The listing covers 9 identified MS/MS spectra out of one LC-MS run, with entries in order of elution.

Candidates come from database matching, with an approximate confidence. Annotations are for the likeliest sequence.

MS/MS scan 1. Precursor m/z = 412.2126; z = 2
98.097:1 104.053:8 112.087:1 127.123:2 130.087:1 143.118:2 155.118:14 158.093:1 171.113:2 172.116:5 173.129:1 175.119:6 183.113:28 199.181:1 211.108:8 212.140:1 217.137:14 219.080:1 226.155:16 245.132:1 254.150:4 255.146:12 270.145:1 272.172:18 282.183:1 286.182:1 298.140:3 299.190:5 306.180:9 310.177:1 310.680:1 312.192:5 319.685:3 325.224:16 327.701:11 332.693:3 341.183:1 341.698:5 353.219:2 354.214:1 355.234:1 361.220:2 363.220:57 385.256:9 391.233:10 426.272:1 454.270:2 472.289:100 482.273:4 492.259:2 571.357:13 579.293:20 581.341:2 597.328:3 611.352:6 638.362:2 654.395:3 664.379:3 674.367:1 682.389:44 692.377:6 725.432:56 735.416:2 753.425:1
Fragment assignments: 104.053 -> imm. M, 112.087 -> imm. R-NH3, 158.093 -> y1-NH3, 175.119 -> y1, 217.137 -> a2, 245.132 -> b2, 361.220 -> y3, 492.259 -> y4, 579.293 -> y5, 674.367 -> y6-H2O, 692.377 -> y6
Suggested sequence: MLSMVSR
Probability: 90%

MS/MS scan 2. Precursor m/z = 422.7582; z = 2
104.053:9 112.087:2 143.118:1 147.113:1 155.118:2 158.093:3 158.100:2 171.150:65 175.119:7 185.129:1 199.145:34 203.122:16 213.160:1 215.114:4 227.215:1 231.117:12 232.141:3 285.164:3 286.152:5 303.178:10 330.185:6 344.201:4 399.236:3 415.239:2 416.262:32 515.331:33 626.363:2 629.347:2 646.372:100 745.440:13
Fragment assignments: 104.053 -> imm. M, 112.087 -> imm. R-NH3, 158.093 -> y1-NH3, 171.150 -> a2, 175.119 -> y1, 185.129 -> internal LA, 199.145 -> b2, 203.122 -> internal VM-CO, 213.160 -> internal VL, 215.114 -> y2-NH3, 231.117 -> internal VM, 232.141 -> y2, 286.152 -> y3-NH3, 303.178 -> y3, 330.185 -> b3, 344.201 -> internal MVL, 399.236 -> y4-NH3, 415.239 -> internal MVLA, 416.262 -> y4, 515.331 -> y5, 629.347 -> y6-NH3, 646.372 -> y6, 745.440 -> y7
Suggested sequence: VVMVLAGR
Probability: 99%

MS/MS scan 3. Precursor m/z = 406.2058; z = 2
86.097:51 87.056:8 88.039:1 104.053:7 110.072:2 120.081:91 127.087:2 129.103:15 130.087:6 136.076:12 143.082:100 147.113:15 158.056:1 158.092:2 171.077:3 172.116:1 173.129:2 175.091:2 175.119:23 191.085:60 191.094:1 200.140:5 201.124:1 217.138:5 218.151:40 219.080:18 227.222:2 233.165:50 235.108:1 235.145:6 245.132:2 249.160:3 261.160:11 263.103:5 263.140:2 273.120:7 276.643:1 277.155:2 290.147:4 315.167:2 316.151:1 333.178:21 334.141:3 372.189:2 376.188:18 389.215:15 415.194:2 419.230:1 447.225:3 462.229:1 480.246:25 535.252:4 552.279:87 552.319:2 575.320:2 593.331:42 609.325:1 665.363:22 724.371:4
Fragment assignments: 86.097 -> imm. L/I, 88.039 -> imm. D, 104.053 -> imm. M, 120.081 -> imm. F, 129.103 -> y1-H2O, 130.087 -> y1-NH3, 147.113 -> y1, 191.085 -> a2, 200.140 -> y2-H2O, 201.124 -> y2-NH3, 217.138 -> internal ML-CO, 218.151 -> y2, 219.080 -> b2, 233.165 -> internal LF-CO, 235.108 -> internal FD-CO, 245.132 -> internal ML, 261.160 -> internal LF, 263.103 -> internal FD, 315.167 -> y3-H2O, 316.151 -> y3-NH3, 333.178 -> y3, 334.141 -> internal FDA, 376.188 -> internal LFD, 447.225 -> internal LFDA, 480.246 -> y4, 575.320 -> y5-H2O, 593.331 -> y5, 724.371 -> y6
Suggested sequence: SMLFDAK
Probability: 99%

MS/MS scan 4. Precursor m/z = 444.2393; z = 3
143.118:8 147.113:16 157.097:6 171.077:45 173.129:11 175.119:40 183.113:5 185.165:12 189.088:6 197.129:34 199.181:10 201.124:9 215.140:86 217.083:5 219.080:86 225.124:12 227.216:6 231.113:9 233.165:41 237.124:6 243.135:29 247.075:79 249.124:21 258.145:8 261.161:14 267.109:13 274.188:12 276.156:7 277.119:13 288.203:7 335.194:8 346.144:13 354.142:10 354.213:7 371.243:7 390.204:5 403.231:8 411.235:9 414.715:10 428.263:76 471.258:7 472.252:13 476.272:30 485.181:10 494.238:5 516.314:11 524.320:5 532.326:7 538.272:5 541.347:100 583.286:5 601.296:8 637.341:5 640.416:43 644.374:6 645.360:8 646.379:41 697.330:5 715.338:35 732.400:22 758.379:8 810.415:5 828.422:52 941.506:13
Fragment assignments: 147.113 -> y1, 215.140 -> a2, 225.124 -> b2-H2O, 243.135 -> b2, 335.194 -> y3, 390.204 -> b3, 414.715 -> y7++, 471.258 -> y8++, 472.252 -> y4, 494.238 -> internal LNEH, 583.286 -> y5-H2O, 601.296 -> y5, 697.330 -> y6-H2O, 715.338 -> y6, 810.415 -> y7-H2O, 828.422 -> y7, 941.506 -> y8
Suggested sequence: LEFLLNEHSTK
Probability: 99%
Probable second peptide in the scan: HESMISELEVR/3 at m/z 443.89, with 175.119 -> y1, 267.109 -> b2, 274.188 -> y2, 354.142 -> b3, 403.231 -> y3, 485.181 -> b4, 516.314 -> y4, 645.360 -> y5

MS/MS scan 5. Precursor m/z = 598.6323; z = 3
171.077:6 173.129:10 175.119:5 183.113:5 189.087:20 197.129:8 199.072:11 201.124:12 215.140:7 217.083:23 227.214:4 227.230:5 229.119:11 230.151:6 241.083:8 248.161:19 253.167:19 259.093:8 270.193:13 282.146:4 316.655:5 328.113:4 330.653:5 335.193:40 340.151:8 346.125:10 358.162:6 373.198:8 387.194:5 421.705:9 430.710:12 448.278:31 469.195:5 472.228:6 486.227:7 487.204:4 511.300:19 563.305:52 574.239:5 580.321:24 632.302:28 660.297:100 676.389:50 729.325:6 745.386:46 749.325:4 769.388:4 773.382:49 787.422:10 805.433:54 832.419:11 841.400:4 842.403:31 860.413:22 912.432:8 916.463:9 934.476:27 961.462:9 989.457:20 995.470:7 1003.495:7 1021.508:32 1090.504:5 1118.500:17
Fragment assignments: 171.077 -> internal ST-H2O, 173.129 -> internal LS-CO, 175.119 -> b3-H2O++, 183.113 -> internal LS-H2O, 189.087 -> internal ST, 199.072 -> internal SE-H2O, 201.124 -> internal LS, 217.083 -> internal SE, 229.119 -> internal ID, 230.151 -> y2-H2O, 241.083 -> internal EE-H2O, 248.161 -> y2, 253.167 -> b2-NH3, 259.093 -> internal EE, 270.193 -> b2, 328.113 -> internal SEE-H2O, 330.653 -> b6++, 335.193 -> y3, 340.151 -> internal EID-H2O, 346.125 -> internal SEE, 358.162 -> internal EID, 387.194 -> b7++, 421.705 -> b8-H2O++, 430.710 -> b8++, 448.278 -> y4, 486.227 -> b9-H2O++, 487.204 -> internal EEID, 511.300 -> b5, 563.305 -> y5, 632.302 -> a6, 660.297 -> b6, 676.389 -> y6, 745.386 -> a7, 773.382 -> b7, 787.422 -> y7-H2O, 805.433 -> y7, 832.419 -> a8, 842.403 -> b8-H2O, 860.413 -> b8, 916.463 -> y8-H2O, 934.476 -> y8, 961.462 -> a9, 989.457 -> b9, 1003.495 -> y9-H2O, 1021.508 -> y9, 1090.504 -> a10, 1118.500 -> b10
Suggested sequence: LRPSGC[+45.9877]LSEEIDLSTK
Probability: 90%

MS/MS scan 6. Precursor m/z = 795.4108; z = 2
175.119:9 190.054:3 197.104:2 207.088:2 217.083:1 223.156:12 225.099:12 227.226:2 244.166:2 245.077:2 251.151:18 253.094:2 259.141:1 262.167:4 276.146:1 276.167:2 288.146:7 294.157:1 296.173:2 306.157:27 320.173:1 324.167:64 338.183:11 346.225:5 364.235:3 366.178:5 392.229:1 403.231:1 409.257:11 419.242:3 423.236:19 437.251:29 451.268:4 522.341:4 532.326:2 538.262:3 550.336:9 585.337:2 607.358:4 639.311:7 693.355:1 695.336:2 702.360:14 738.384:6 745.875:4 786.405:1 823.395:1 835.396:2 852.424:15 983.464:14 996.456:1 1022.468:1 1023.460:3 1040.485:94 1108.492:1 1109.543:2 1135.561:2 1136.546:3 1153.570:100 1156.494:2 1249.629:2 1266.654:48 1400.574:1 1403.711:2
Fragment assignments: 175.119 -> y1, 197.104 -> internal SH-CO, 207.088 -> internal SH-H2O, 217.083 -> internal TD, 223.156 -> internal HL-CO, 225.099 -> internal SH, 251.151 -> internal HL, 259.141 -> y2-NH3, 276.167 -> y2, 296.173 -> a3, 306.157 -> b3-H2O, 320.173 -> internal SHL-H2O, 324.167 -> b3, 338.183 -> internal SHL, 364.235 -> internal HLL, 409.257 -> a4, 419.242 -> b4-H2O, 423.236 -> y3, 437.251 -> b4, 451.268 -> internal SHLL, 522.341 -> a5, 532.326 -> b5-H2O, 538.262 -> y4, 550.336 -> b5, 607.358 -> b6, 639.311 -> y5, 693.355 -> y12-H2O++, 702.360 -> y12++, 745.875 -> y13++, 786.405 -> prec-H2O++, 835.396 -> y7-NH3, 983.464 -> y8, 1022.468 -> y9-H2O, 1023.460 -> y9-NH3, 1040.485 -> y9, 1135.561 -> y10-H2O, 1136.546 -> y10-NH3, 1153.570 -> y10, 1249.629 -> y11-NH3, 1266.654 -> y11, 1403.711 -> y12
Suggested sequence: VSHLLGMNVTDFTR
Probability: 99%

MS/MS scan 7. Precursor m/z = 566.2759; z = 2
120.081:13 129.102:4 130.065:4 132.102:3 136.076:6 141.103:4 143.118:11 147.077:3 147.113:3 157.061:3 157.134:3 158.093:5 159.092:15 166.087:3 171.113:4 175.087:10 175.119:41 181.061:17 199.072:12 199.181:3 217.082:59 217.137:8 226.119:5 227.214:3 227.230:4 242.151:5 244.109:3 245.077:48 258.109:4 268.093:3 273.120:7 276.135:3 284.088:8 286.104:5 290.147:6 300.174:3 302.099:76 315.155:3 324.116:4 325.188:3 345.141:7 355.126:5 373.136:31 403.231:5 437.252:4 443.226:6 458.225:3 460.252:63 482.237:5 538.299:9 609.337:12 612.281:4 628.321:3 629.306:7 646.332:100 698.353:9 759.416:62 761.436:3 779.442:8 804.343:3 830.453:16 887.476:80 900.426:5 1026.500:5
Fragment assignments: 143.118 -> internal GL-CO, 158.093 -> y1-NH3, 159.092 -> imm. W, 171.113 -> internal GL, 175.119 -> y1, 217.082 -> a2, 242.151 -> internal GAL, 244.109 -> internal WG, 245.077 -> b2, 258.109 -> internal EGA, 273.120 -> y2-NH3, 284.088 -> b3-H2O, 290.147 -> y2, 300.174 -> internal LW, 302.099 -> b3, 315.155 -> y5-NH3++, 345.141 -> a4, 355.126 -> b4-H2O, 373.136 -> b4, 403.231 -> y3, 443.226 -> y4-NH3, 460.252 -> y4, 628.321 -> y5-H2O, 629.306 -> y5-NH3, 646.332 -> y5, 759.416 -> y6, 830.453 -> y7, 887.476 -> y8
Suggested sequence: DEGALWGLDR
Probability: 99%

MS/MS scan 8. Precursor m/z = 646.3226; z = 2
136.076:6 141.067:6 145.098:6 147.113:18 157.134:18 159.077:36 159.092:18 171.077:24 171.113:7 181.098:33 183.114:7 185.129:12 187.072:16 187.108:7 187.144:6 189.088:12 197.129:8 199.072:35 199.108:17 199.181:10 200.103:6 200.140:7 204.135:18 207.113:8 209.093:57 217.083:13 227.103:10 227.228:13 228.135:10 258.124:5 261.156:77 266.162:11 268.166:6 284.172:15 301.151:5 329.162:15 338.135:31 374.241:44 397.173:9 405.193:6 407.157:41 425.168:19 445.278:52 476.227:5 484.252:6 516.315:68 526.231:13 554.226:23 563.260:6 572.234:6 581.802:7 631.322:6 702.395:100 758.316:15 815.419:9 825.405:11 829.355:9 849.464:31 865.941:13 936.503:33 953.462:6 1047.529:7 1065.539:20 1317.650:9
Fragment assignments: 147.113 -> y1, 157.134 -> internal AL-CO, 159.092 -> imm. W, 171.113 -> internal LG, 185.129 -> internal AL, 187.108 -> y2-NH3, 189.088 -> internal ES-CO, 199.072 -> internal ES-H2O, 199.108 -> a2, 204.135 -> y2, 209.093 -> b2-H2O, 217.083 -> internal ES, 227.103 -> b2, 228.135 -> internal LGG, 258.124 -> internal WA, 261.156 -> y3, 329.162 -> internal WAA, 338.135 -> b3-H2O, 374.241 -> y4, 405.193 -> internal FWA, 425.168 -> b4-H2O, 445.278 -> y5, 476.227 -> internal FWAA, 516.315 -> y6, 572.234 -> b5-H2O, 581.802 -> y11++, 702.395 -> y7, 758.316 -> b6-H2O, 829.355 -> b7-H2O, 849.464 -> y8, 936.503 -> y9, 1047.529 -> y10-H2O, 1065.539 -> y10
Suggested sequence: EPESFWAALGGK
Probability: 99%

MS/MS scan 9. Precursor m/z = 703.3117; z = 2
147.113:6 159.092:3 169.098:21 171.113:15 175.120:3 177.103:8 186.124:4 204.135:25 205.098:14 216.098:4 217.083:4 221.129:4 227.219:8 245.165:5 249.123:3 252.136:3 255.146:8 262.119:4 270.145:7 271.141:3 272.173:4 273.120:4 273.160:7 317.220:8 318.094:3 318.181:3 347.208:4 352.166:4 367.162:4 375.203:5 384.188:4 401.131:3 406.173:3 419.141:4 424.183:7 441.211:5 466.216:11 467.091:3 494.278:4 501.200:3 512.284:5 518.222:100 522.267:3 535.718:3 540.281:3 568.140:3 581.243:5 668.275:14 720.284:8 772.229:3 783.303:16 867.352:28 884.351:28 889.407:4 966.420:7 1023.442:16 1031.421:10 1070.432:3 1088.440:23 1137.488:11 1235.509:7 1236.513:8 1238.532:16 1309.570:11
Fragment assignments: 147.113 -> y1, 171.113 -> b2, 186.124 -> y2-H2O, 204.135 -> y2, 317.220 -> y3, 318.094 -> internal DSD, 318.181 -> b3, 347.208 -> a4, 352.166 -> internal FGF, 375.203 -> b4, 419.141 -> internal TDSD, 466.216 -> y4, 467.091 -> internal DSDC[+45.9877], 494.278 -> a5, 522.267 -> b5, 535.718 -> y10-H2O++, 581.243 -> y5, 668.275 -> y6, 783.303 -> y7, 884.351 -> y8, 1031.421 -> y9, 1070.432 -> y10-H2O, 1088.440 -> y10, 1235.509 -> y11, 1236.513 -> y11 13C
Suggested sequence: GIFGFTDSDC[+45.9877]IGK
Probability: 90%

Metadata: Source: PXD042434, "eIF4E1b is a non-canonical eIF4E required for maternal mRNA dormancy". The sample is from Danio rerio. The digestion used trypsin. Dissociation method: HCD.